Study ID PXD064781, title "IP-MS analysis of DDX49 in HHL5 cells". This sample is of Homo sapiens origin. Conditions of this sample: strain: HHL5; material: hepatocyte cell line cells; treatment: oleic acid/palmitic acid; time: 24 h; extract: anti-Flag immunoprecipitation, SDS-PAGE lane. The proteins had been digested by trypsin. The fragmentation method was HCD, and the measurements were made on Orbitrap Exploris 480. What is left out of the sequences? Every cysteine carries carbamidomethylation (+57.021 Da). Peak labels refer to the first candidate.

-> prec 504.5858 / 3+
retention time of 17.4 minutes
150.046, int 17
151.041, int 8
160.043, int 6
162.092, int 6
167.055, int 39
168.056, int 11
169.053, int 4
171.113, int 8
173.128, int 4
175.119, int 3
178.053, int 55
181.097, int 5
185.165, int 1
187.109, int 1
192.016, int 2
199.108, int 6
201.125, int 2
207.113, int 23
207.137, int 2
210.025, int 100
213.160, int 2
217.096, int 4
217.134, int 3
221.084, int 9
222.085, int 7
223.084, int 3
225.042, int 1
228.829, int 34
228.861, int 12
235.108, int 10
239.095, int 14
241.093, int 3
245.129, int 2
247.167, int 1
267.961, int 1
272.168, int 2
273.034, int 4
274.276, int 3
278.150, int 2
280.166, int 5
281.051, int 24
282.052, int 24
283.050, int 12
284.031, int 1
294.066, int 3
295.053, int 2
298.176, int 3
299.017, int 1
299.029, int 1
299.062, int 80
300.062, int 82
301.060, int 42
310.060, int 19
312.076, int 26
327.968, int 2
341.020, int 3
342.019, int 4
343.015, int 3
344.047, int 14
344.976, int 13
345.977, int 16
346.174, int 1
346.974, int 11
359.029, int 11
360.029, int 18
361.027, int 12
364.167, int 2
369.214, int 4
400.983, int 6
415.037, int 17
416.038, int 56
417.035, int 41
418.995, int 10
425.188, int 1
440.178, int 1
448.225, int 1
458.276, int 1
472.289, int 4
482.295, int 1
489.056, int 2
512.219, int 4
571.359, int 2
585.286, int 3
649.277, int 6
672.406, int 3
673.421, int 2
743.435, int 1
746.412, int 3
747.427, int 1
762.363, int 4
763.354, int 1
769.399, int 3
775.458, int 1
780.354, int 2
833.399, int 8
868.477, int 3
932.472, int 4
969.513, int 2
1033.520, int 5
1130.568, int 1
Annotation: 278.150: y2 +MK | 425.188: y3 +M(ox) | 512.219: y4 +S | 649.277: y5 +H | 762.363: y6 +L | 833.399: y7 +A | 932.472: y8 +V | 1033.520: y9 +T | 1130.568: y10 +P | 235.108: b2 +FS | 448.225: y4-CH4SO | 769.399: y7-CH4SO | 969.513: y9-CH4SO | 217.096: b2-H2O | 364.167: b3-H2O | 207.113: a2
Peptide call: FSFPTVALHSM(ox)MK
Posterior probability: 80%
Not ruled out: FSFPTVALHSMM(ox)K - 10%
Localization is not certain.
Protein match: Probable ATP-dependent RNA helicase DDX49 (DDX49, Q9Y6V7)
Location: 271-283
Organism: Homo sapiens
Precursor neutral mass: 1510.736 Da